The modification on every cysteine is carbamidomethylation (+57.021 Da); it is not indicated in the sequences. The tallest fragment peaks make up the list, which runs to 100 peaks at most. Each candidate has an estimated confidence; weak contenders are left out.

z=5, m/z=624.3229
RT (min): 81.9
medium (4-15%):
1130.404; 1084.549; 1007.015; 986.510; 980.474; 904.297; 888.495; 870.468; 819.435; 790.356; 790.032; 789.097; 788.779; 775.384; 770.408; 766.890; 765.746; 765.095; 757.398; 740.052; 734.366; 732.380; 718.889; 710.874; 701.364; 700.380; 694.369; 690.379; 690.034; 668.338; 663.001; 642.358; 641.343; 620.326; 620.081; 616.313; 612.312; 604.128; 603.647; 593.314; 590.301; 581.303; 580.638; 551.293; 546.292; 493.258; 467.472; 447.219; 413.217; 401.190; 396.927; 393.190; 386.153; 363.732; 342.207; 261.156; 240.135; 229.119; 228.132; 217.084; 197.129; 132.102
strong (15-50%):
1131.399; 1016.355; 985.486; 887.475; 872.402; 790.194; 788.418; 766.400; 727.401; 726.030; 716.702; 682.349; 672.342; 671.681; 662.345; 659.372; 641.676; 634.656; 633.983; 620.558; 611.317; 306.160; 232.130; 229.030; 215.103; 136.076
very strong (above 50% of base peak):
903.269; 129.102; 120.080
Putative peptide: KRSLFNYHDTRIHACLYFIAPTGHSL
Match confidence: strong
Competing matches: none
Mods: only the fixed ones | Theoretical neutral mass: 3116.5767 Da | Precursor mass error: +0.5 ppm | Share of listed intensity explained: 26% | Source protein: Septin-11 (SEPTIN11, Q9NVA2) | Residues: 136-161 | Measured neutral mass: 3116.578 Da | Order not shown by the fragments: K1-D9, T10-I12, H13-A14, F18-I19, P21-T22, G23-S25
Fragment assignments:
  120.08 imm(F)
  132.10 y1
  136.08 imm(Y)
  306.16 y6++
  393.19 PTGH internal
  413.22 y4
  580.64 b14+++
  581.30 b9++
  593.31 y6-H2O
  611.32 y6
  633.98 b15+++
  671.68 b16+++
  682.35 y7
  701.36 b11-NH3++
  726.03 b17+++
  757.40 b12-H2O++
  766.40 b12++
  870.47 b14++
  1007.02 b16++

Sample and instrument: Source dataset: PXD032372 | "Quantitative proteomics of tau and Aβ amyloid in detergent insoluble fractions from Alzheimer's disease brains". The biological material was derived from Homo sapiens. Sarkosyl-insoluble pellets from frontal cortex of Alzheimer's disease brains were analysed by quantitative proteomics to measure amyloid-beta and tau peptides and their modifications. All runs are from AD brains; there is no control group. Proteins were subjected to digestion with Lys-N. Instrument: Orbitrap Eclipse, HCD.